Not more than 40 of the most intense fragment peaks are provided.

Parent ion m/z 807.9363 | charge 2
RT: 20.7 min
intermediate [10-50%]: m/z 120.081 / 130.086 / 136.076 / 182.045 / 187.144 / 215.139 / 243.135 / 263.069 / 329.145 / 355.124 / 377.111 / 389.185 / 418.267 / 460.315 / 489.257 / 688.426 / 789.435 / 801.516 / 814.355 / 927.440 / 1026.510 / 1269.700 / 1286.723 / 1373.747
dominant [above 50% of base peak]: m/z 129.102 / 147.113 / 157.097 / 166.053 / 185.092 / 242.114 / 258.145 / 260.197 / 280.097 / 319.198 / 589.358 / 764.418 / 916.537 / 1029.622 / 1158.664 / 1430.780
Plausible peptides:
- SPGSQELDLVESLLK (firm, 99%)
Calculated monoisotopic mass: 1613.8512 Da | Precursor error: +4.2 ppm | Bonds covered: 13 of 14 | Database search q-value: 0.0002 | Observed mass: 1613.858 Da
Identified fragments:
- 764.42: y14++
- 157.10: a2
- 147.11: y1
- 1158.66: y10
- 916.54: y8
- 1029.62: y9
- 1430.78: y13
- 185.09: b2
- 242.11: b3
- 129.10: y1-H2O
- 589.36: y5
- 260.20: y2
- 801.52: y7
- 1286.72: y11
- 460.32: y4
- 927.44: b9
- 243.14: int(EL)
- 215.14: int(EL-CO)
- 688.43: y6
- 130.09: y1-NH3
- 1373.75: y12
- 814.36: b8
- 1026.51: b10
- 329.15: b4
- 1269.70: y11-NH3

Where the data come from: Enzymatic digestion was performed using trypsin. Ions fragmented via HCD.